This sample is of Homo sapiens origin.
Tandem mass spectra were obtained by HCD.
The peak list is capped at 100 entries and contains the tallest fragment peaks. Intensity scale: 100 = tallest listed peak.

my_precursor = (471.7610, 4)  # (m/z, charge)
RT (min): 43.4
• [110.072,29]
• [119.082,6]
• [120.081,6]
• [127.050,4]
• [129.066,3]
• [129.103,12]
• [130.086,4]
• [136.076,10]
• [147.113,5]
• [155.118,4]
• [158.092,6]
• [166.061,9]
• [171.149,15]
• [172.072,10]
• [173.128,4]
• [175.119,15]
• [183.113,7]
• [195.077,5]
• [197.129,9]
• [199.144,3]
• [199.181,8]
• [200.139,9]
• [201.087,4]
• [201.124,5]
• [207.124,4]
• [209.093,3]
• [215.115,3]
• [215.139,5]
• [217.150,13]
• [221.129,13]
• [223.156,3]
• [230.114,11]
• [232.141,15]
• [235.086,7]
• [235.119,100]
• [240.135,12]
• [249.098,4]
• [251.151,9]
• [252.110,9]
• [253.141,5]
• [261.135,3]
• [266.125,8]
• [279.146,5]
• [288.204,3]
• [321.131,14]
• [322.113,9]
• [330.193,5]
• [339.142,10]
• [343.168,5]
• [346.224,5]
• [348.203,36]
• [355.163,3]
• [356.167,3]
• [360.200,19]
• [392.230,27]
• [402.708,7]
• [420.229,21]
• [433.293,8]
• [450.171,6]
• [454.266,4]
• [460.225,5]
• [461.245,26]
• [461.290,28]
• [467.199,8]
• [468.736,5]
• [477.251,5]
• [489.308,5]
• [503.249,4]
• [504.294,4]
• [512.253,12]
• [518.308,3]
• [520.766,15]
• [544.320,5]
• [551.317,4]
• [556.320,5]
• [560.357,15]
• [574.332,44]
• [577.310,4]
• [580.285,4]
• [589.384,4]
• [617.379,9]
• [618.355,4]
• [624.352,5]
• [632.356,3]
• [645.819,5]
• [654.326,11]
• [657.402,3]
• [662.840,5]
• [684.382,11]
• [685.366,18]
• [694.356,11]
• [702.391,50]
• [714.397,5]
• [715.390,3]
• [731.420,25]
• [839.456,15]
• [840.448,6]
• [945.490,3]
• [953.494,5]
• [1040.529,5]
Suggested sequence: PHLIVGNISNHQLTQGR (prob. 99%)
Elemental formula: C81H134N28O24; Mass error: +1.2 ppm; Bonds covered: 15 of 16; Species: Homo sapiens; Neutral mass: 1883.015 Da; Order not shown by the fragments: P1-H2
Fragment assignments: [(175.12, "y1"), (232.14, "y2"), (360.20, "y3"), (461.25, "y4"), (574.33, "y5"), (702.39, "y6"), (839.46, "y7"), (420.23, "y7^2"), (953.49, "y8"), (477.25, "y8^2"), (1040.53, "y9"), (520.77, "y9^2"), (577.31, "y10^2"), (662.84, "y12^2"), (235.12, "b2"), (348.20, "b3"), (461.29, "b4"), (560.36, "b5"), (617.38, "b6"), (731.42, "b7"), (158.09, "y1-NH3"), (215.12, "y2-NH3"), (556.32, "y5-H2O"), (684.38, "y6-H2O"), (685.37, "y6-NH3"), (468.74, "y8-NH3^2"), (512.25, "y9-NH3^2"), (654.33, "y12-NH3^2"), (330.19, "b3-H2O"), (714.40, "b7-NH3"), (207.12, "a2"), (433.29, "a4"), (589.38, "a6"), (172.07, "internal GN"), (173.13, "internal IS-CO"), (183.11, "internal IS-H2O"), (197.13, "internal LT-H2O"), (201.12, "internal IS"), (215.14, "internal LT"), (223.16, "internal HL-CO"), (230.11, "internal TQ"), (251.15, "internal HL"), (252.11, "internal NH"), (266.13, "internal HQ"), (321.13, "internal SNH-H2O"), (339.14, "internal SNH"), (467.20, "internal SNHQ"), (110.07, "Imm-H")]